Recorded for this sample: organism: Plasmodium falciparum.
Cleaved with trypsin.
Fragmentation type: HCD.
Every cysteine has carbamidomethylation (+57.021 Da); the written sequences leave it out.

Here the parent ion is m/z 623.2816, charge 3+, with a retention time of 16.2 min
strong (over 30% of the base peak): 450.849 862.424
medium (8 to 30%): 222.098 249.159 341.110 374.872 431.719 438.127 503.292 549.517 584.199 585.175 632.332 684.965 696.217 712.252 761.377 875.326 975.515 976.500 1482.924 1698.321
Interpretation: QDDNQEYITEENNKK (highly likely)
Modifications: none | Calculated mass: 1866.8232 Da | Precursor mass error: -0.1 ppm | Explained intensity: 58% | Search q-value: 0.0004 | Neutral mass: 1866.823 Da
Ion assignments: y7+ (862.424), y6+ (761.377), y8+ (975.515), b6-H2O+ (712.252), b5-NH3+ (584.199), y7++ (431.719), b7-H2O+ (875.326), y4+ (503.292), y5+ (632.332), b3-H2O+ (341.110)